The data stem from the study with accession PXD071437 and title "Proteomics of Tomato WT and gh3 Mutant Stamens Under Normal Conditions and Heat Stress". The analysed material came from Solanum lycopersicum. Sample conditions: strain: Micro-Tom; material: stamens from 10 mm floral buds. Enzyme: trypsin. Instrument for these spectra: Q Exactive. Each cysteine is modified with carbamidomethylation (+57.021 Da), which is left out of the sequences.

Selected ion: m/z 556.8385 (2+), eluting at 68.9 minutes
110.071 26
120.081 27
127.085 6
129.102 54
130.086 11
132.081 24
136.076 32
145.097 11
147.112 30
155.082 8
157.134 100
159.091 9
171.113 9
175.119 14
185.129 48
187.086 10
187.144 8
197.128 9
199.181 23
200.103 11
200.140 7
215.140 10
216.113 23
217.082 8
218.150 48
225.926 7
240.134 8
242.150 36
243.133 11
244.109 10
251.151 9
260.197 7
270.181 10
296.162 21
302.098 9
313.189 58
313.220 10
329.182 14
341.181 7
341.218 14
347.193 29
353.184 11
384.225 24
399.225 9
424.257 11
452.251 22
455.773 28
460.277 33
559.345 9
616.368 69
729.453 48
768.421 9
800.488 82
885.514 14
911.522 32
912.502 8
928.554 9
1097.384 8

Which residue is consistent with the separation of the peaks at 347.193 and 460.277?
Peak-to-peak difference 113.084; matches leucine or isoleucine (L/I), residue mass 113.084.

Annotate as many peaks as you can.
[(157.134, "a2"), (800.488, "y8"), (616.368, "y6"), (313.189, "b3"), (129.102, "y1-H2O"), (729.453, "y7"), (218.150, "y2"), (185.129, "b2"), (242.150, "internal LQ"), (460.277, "y4"), (911.522, "y9-NH3"), (147.112, "y1"), (347.193, "y3"), (455.773, "y9-H2O++"), (384.225, "b4"), (296.162, "b3-NH3"), (341.218, "internal ALGV"), (329.182, "y3-H2O"), (200.103, "internal QA"), (243.133, "internal LE"), (130.086, "y1-NH3"), (270.181, "internal LGV"), (215.140, "internal LE-CO"), (399.225, "internal GVLE"), (559.345, "y5"), (928.554, "y9"), (171.113, "internal LG"), (200.140, "y2-H2O")]

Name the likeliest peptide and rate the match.
ALQALGVLEAK
Confidence in the match: high
Close rivals: n/a

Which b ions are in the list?
b2, b3 and b4.